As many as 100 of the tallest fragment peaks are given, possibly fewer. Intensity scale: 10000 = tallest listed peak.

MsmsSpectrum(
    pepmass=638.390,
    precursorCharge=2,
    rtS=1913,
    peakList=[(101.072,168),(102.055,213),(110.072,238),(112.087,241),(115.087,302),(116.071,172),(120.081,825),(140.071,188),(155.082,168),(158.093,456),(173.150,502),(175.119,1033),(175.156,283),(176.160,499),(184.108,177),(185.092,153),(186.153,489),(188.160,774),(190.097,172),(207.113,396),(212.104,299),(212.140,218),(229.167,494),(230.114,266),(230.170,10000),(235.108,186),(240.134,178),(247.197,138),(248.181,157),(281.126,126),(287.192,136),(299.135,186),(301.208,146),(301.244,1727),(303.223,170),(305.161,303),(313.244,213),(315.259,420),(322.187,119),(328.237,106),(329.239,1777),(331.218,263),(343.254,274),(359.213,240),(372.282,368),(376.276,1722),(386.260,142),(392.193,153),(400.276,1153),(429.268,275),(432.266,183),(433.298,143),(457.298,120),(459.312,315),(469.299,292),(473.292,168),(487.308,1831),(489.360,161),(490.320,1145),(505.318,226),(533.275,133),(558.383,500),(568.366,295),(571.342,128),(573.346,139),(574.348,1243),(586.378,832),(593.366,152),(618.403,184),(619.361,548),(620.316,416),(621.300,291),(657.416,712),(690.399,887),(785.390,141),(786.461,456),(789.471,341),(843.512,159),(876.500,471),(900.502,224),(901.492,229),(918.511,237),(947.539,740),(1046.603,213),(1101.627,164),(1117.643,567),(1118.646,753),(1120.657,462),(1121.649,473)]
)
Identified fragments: 102.055 [immonium E], 230.170 [intact tag], 301.244 [a(1)], 329.239 [b(1)], 372.282 [a(2)], 376.276 [y(1)], 400.276 [b(2)], 459.312 [a(3)], 469.299 [b(3)-H2O], 473.292 [y(2)-NH3], 487.308 [b(3)], 490.320 [y(2)], 558.383 [a(4)], 568.366 [b(4)-H2O], 586.378 [b(4)], 619.361 [y(3)], 657.416 [b(5)], 690.399 [y(4)], 786.461 [b(6)], 789.471 [y(5)], 876.500 [y(6)], 900.502 [b(7)], 947.539 [y(7)]
Leading candidate: [TMT6plex]-VASVAENK[TMT6plex] [0.99]
Chemical formula: C50[13C]8H100N12[15N]2O17
Calculated monoisotopic mass: 1274.7600 Da
Share of listed intensity explained: 58%
Bond coverage: 7 of 7
Protein: Nuclear pore complex protein Nup93 (Nup93, Q8BJ71)
Order taken from the database: none

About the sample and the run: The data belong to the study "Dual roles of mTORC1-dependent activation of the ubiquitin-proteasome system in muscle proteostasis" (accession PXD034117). Species sampled: Mus musculus. Sample details: material: skeletal muscle. Cleaved with trypsin. Note that the instrument was Q Exactive HF.